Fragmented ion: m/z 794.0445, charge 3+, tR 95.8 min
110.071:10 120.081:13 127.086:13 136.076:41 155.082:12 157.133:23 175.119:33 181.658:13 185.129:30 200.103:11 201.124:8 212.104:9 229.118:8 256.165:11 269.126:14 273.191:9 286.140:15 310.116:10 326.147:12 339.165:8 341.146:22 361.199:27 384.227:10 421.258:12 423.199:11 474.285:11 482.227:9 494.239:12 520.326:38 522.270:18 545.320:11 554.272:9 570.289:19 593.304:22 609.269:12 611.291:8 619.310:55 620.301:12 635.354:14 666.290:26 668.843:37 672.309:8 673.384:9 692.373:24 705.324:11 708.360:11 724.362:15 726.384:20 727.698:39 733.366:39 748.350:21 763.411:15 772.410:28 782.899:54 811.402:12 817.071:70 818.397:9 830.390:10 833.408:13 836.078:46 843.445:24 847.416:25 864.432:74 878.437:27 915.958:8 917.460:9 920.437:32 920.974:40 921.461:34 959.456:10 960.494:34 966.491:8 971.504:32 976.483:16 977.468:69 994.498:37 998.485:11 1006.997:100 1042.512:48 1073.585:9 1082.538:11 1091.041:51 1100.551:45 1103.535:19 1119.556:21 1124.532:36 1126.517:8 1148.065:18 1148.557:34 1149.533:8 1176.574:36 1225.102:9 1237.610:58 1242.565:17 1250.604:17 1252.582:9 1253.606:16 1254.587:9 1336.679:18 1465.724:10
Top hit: GHDLVAVADYSQFGSC(+57.02)QAIWR
Certainty: very high, 99%
PTMs: carbamidomethylation on C16; Molecular formula: C105H154N30O32S; Calculated monoisotopic mass: 2379.1066 Da; Explained intensity: 21%; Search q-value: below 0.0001; Source protein: Glutathione hydrolase proenzyme (ggtA, I6X9S5); Location: 472-492; Species: Mycobacterium tuberculosis; Observed mass: 2379.112 Da
Labelled peaks:
imm. H 110.071
imm. F 120.081
imm. Y 136.076
y1 175.119
b4^2+ 212.104
internal VAD 286.140
b3 310.116
y2 361.199
b4 423.199
y3 474.285
b5 522.270
y4 545.320
b6 593.304
y5 673.384
b7 692.373
b8 763.411
y6 833.408
b9 878.437
y7 920.437
y8-H2O 959.456
y8 977.468
y9 1124.532
y10 1252.582
Likely interfering peptide: LAAQGEVGPGGGPAGDLYVEVHEQAHDVFVR, charge 4, m/z 794.40; its peaks: b2 185.129, b3 256.165, b4 384.227, y3 421.258, y4 520.326, b6 570.289, y5 635.354, b8 726.384, y6 772.410, y7 843.445, y8 971.504, b12 994.498, y9 1100.551, y10 1237.610, y11 1336.679, y12 1465.724

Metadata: Organism(s): Mycobacterium tuberculosis H37Rv. The proteins underwent trypsin digestion. What were the spectra measured on? Orbitrap Eclipse.